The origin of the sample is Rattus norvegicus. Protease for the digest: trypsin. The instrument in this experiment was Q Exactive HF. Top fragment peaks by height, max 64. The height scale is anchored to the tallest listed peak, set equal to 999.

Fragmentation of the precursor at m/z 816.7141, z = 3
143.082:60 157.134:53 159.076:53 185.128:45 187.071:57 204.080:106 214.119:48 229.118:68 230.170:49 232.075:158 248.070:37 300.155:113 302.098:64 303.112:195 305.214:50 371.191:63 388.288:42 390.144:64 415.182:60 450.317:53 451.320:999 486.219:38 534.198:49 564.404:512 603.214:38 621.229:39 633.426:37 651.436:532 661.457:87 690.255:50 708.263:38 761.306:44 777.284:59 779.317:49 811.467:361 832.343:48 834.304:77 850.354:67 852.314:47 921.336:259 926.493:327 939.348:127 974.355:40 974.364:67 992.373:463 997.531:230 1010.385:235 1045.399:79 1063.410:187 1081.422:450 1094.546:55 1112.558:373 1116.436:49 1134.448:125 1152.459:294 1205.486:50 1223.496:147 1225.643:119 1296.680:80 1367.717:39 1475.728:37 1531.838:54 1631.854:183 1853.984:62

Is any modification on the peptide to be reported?
Yes - carbamidomethylation on C1, carbamidomethylation on C20 and a TMTpro tag on K23.

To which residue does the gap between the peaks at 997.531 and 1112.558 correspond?
The residue mass of aspartate (D) is 115.027, which matches the gap of 115.027.

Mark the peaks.
451.320 is y1+ | 564.404 is y2+ | 651.436 is y3+ | 811.467 is y4+ | 926.493 is y5+ | 997.531 is y6+ | 1112.558 is y7+ | 1225.643 is y8+ | 1296.680 is y9+ | 1367.717 is y10+ | 232.075 is b2+ | 303.112 is b3+ | 390.144 is b4+ | 534.198 is b6+ | 621.229 is b7+ | 708.263 is b8+ | 852.314 is b10+ | 939.348 is b11+ | 1010.385 is b12+ | 1081.422 is b13+ | 1152.459 is b14+ | 1223.496 is b15+ | 633.426 is y3-H2O+ | 1094.546 is y7-H2O+ | 603.214 is b7-H2O+ | 690.255 is b8-H2O+ | 777.284 is b9-H2O+ | 834.304 is b10-H2O+ | 921.336 is b11-H2O+ | 992.373 is b12-H2O+ | 1063.410 is b13-H2O+ | 1134.448 is b14-H2O+ | 1205.486 is b15-H2O+ | 204.080 is a2+ | 143.082 is int AA | 157.134 is int AL-CO | 159.076 is int AS | 185.128 is int AL | 187.071 is int DA | 214.119 is int AAA | 229.118 is int LD | 248.070 is int C[Carbamidomethyl]S | 300.155 is int ALD | 302.098 is int DAD | 371.191 is int AALD | 415.182 is int LDAD | 305.214 is cleaved tag

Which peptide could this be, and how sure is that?
C[Carbamidomethyl]AASGSSSSGSAAAALDADC[Carbamidomethyl]SLK[TMTpro]
Chance of being right: 0.99

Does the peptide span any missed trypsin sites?
No missed cleavages.

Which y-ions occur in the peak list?
y1, y2, y3, y4, y5, y6, y7, y8, y9 and y10.

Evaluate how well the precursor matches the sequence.
Calculation gives m/z 816.7149, hence an error of -1.0 ppm.

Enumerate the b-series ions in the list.
b2, b3, b4, b6, b7, b8, b10, b11, b12, b13, b14 and b15.